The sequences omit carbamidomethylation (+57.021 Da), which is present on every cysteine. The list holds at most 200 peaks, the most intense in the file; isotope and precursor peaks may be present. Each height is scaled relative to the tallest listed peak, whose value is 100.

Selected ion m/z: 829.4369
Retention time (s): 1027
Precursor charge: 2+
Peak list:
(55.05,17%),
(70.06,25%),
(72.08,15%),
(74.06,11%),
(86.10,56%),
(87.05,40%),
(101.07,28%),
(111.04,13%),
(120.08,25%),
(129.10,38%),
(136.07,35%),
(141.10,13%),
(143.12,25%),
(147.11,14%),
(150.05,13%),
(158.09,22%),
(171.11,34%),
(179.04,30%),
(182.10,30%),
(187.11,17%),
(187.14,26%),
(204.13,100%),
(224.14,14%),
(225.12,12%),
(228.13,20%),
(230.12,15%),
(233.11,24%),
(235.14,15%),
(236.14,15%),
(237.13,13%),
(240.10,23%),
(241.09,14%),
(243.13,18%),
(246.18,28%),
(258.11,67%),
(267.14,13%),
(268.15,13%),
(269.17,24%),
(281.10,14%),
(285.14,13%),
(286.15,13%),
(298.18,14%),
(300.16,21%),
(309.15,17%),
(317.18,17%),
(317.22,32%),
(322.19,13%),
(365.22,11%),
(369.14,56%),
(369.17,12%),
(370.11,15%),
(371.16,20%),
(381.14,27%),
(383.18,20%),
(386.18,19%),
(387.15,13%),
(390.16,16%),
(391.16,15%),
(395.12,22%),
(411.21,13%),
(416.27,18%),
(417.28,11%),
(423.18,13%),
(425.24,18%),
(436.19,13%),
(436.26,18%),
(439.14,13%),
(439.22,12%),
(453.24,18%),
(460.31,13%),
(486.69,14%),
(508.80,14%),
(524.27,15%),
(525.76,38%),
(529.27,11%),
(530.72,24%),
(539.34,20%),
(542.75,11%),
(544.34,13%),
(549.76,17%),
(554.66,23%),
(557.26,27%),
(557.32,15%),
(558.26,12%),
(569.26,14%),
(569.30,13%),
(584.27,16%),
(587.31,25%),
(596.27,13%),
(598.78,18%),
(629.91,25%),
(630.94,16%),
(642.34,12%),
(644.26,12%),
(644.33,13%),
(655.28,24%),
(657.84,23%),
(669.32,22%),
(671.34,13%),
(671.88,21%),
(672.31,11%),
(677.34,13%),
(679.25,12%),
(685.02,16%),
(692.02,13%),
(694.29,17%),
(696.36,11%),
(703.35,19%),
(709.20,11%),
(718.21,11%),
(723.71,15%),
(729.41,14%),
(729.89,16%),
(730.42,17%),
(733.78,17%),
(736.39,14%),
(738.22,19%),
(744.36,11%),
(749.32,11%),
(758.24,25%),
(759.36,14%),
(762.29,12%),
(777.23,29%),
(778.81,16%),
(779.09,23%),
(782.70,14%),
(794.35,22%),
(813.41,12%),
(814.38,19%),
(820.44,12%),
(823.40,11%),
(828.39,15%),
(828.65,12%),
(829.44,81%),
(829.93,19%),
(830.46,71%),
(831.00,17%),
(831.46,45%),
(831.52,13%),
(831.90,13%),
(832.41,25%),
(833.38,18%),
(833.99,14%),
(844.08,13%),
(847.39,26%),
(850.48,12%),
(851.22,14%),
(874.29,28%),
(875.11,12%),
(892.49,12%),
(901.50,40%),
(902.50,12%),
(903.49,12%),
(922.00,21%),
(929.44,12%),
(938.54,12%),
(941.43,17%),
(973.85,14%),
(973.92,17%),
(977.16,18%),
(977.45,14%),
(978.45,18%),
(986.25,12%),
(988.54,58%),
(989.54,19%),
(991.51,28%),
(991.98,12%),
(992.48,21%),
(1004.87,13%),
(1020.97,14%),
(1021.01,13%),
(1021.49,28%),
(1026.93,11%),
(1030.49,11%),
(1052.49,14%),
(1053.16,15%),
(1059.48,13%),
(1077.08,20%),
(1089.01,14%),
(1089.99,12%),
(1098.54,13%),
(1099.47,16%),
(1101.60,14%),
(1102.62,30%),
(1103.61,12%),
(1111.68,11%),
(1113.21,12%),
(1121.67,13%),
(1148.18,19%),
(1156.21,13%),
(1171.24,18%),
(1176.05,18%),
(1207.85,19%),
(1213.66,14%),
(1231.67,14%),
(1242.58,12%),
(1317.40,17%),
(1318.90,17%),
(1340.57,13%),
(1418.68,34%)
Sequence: GLEQELSATGQQVLGK, about even
Peak annotations:
204.13: y2
829.44: p++
988.54: y10
86.10: imm. L/I
901.50: y9
171.11: b2
317.22: y3
101.07: imm. Q
557.26: b5
143.12: a2
300.16: b3
989.54: y10 iso1
187.11: y2-NH3
72.08: imm. V
729.41: y7
147.11: y1
1213.66: y12-NH3
544.34: y5
1242.58: b12
902.50: y9 iso1
558.26: b5 iso1
929.44: b9
820.44: p-H2O++
74.06: imm. T

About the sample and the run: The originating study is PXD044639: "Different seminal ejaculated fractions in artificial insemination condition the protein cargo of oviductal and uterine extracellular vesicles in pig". The material is from Sus scrofa domesticus. Recorded for this sample: strain: Large White x Landrace crossbred sows; time: day 6 after onset of estrus or insemination; method: Agilent 6550 Q-TOF, reversed-phase C18, positive ESI, auto MS/MS. Digest: trypsin. The spectra were recorded with CID fragmentation.